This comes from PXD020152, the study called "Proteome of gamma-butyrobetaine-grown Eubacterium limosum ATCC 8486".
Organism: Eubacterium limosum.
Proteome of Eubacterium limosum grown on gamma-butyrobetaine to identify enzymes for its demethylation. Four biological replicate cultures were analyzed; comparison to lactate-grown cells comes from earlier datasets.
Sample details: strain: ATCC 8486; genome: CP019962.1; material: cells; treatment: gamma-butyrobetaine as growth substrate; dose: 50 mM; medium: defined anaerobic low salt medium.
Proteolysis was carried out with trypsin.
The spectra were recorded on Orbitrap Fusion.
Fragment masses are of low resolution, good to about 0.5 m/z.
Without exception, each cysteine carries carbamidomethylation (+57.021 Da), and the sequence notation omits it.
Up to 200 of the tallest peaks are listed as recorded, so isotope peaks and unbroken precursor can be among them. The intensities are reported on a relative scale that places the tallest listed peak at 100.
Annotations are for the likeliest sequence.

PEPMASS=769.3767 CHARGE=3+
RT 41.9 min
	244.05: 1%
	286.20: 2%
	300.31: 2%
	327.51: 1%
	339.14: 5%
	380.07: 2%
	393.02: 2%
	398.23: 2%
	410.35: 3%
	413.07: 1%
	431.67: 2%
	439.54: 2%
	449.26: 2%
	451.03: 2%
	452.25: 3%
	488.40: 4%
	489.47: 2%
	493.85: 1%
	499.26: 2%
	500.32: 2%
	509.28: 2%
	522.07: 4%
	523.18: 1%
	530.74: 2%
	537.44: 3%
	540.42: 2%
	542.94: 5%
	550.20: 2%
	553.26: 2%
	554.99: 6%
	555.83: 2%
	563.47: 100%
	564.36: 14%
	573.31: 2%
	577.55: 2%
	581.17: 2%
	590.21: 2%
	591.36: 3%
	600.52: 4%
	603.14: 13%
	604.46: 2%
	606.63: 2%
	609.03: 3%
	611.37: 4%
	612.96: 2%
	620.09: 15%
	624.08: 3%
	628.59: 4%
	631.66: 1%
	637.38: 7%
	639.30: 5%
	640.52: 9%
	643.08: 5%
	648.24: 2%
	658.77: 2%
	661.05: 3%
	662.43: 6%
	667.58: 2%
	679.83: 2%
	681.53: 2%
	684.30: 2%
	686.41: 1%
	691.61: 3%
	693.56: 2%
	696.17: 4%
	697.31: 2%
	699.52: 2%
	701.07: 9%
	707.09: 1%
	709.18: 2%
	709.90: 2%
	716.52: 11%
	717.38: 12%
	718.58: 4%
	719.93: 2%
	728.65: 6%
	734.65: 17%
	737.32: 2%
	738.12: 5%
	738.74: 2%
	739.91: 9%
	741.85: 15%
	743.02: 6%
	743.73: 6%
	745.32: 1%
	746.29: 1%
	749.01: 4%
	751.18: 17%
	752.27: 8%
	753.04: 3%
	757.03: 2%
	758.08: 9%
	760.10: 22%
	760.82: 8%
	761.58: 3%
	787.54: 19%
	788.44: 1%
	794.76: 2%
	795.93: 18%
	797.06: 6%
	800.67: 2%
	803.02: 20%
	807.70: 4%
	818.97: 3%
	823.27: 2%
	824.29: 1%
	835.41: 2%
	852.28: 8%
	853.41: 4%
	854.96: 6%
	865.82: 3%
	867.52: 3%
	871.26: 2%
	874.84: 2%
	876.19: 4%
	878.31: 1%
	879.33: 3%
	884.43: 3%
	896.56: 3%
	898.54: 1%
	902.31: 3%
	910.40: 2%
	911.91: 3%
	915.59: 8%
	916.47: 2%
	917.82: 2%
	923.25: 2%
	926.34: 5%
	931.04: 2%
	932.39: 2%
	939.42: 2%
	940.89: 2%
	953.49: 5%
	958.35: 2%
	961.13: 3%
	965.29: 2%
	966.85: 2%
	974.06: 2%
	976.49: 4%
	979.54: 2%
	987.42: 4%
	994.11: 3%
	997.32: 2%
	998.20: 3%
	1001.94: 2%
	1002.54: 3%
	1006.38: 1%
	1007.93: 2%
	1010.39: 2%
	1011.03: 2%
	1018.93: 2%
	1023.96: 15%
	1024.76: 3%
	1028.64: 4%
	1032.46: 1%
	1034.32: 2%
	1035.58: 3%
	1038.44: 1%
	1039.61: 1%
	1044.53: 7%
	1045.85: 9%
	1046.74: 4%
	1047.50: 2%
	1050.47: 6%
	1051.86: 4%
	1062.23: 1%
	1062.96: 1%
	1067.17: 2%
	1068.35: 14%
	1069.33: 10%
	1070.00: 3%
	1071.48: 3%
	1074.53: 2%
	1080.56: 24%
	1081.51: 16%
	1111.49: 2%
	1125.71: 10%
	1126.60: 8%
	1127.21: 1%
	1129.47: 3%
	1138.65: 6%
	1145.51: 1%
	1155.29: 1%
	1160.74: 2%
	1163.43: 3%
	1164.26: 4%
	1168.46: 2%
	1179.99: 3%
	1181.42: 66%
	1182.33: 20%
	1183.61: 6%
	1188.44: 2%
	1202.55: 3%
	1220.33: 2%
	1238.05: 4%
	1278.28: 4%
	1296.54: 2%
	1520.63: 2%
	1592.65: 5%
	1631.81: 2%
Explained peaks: [(488.40, "y4"), (603.14, "y5 +D"), (716.52, "y6 +I"), (787.54, "y7 +A"), (915.59, "y8 +Q"), (1028.64, "y9 +L"), (1125.71, "y10 +P"), (563.47, "y10 2+"), (620.09, "y11 2+ +I"), (741.85, "y13 2+ +DE"), (1068.35, "b9"), (1181.42, "b10 +I"), (760.82, "b13 2+ +PLQ"), (795.93, "b14 2+ +A"), (852.28, "b15 2+ +I"), (1023.96, "b18 2+ +DDI"), (1080.56, "b19 2+ +I"), (788.44, "y7 M+1"), (916.47, "y8 M+1"), (1069.33, "b9 M+1"), (1126.60, "y10 M+1"), (1182.33, "b10 M+1")]
Sequences that fit:
1. AFTDEEMDEIPLQAIDDIIK 99%
Modified residues: none | Monoisotopic mass: 2305.1035 Da | Precursor error: +2.0 ppm | Share of listed intensity explained: 39% | Protein: Uncharacterized protein (B2M23_05385, A0AAC9W2L2) | Protein positions: 69-88 | Organism: Eubacterium limosum | Order not shown by the fragments: A1-M7, D8-E9, D17-I18